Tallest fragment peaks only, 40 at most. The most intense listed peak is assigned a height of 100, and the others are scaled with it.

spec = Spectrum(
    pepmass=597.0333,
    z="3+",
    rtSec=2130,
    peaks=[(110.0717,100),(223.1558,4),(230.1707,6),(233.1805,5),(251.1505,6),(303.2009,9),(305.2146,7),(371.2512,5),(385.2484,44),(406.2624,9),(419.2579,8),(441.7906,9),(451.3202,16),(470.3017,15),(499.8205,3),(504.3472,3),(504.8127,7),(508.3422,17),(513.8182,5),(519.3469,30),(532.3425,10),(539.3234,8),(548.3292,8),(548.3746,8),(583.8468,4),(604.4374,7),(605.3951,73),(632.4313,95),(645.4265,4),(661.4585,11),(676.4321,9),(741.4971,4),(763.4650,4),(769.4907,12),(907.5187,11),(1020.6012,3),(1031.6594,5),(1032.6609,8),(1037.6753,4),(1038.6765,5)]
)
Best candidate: (+304.21)-TLLHLGSSAPGK(+304.21)
Certainty: 99%
Competing matches: -
PTMs: a TMTpro tag on the N-terminus and a TMTpro tag on K12 | Chemical formula: C68[13C]14H139N17[15N]4O22 | Calculated monoisotopic mass: 1788.0755 Da | Error: +1.5 ppm | Backbone bonds with an ion: 11 of 11 | Protein match: Centrosomal protein of 170 kDa (CEP170, Q5SW79) | Position in protein: 718-729 | Neutral mass: 1788.078 Da
Annotated peaks: {"y1 +K(+304.21)": 451.3202, "y2 +G": 508.3422, "y3 +P": 605.3951, "y3++": 303.2009, "y4 +A": 676.4321, "y5 +S": 763.4650, "y7 +GS": 907.5187, "y8 +L": 1020.6012, "b1 +(+304.21)-T": 406.2624, "b2 +L": 519.3469, "b3 +L": 632.4313, "b4 +H": 769.4907, "b4++": 385.2484, "b5++ +L": 441.7906, "b6++ +G": 470.3017, "b7++ +S": 513.8182, "b7-H2O++": 504.8127, "b8-H2O++": 548.3292, "b9-H2O++": 583.8468, "a3": 604.4374, "a4": 741.4971, "internal LH-CO": 223.1558, "internal LH": 251.1505, "Imm-H": 110.0717, "cleaved tag": 305.2146}

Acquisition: This sample is of Homo sapiens origin. Experimental condition: material: cells; health: childhood B cell precursor acute lymphoblastic leukemia; extract: soluble protein after heat treatment; fraction: 57. The proteins underwent trypsin digestion. Instrument used: Q Exactive HF. Fragmentation used: HCD.